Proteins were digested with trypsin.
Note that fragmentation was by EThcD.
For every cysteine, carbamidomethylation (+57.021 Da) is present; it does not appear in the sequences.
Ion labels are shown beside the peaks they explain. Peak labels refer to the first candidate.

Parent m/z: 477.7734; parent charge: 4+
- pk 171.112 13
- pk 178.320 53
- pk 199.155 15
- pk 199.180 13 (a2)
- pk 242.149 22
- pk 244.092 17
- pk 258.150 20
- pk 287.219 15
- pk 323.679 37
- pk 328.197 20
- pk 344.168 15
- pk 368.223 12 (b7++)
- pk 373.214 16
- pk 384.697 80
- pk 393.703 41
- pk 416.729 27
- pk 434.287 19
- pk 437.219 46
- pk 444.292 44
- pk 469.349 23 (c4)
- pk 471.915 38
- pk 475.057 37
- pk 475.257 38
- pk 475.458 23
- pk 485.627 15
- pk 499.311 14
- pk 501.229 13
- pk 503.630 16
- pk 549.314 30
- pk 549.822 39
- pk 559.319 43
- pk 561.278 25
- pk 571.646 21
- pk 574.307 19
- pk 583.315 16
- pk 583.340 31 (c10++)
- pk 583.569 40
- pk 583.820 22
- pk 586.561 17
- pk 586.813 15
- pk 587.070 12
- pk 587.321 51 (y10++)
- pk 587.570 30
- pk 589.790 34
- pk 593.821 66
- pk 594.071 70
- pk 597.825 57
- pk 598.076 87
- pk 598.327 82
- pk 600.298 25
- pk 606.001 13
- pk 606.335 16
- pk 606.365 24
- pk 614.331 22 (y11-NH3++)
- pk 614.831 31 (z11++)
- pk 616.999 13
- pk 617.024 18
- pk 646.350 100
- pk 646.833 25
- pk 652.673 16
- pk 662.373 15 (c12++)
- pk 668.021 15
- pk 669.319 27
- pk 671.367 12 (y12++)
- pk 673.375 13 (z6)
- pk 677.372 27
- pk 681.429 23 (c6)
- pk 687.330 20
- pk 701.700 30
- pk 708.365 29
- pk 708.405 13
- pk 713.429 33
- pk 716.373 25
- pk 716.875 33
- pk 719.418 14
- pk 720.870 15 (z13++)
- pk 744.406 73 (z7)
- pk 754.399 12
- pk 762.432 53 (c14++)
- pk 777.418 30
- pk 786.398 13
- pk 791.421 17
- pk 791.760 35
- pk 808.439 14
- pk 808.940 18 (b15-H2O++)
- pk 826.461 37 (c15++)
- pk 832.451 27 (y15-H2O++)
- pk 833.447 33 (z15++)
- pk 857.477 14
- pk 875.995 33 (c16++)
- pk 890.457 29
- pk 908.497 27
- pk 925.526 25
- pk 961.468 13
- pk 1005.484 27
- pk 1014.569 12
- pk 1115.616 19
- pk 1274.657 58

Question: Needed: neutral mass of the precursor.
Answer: 1907.064 Da, found by subtracting 1.00728 from the m/z and multiplying the difference by 4.

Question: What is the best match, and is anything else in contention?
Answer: LIKPDPAIYHASLSQVR
Assignment confidence: very high, 99%

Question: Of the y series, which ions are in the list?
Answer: y10 and y12.

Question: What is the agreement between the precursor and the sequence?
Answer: +0.8 ppm, based on a calculated m/z of 477.7730.

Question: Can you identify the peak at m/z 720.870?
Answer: Assignment for m/z 720.870: z13++, i.e. the last 13 residues (DPAIYHASLSQVR), charge 2+.

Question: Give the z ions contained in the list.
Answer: z6, z7, z11, z13 and z15.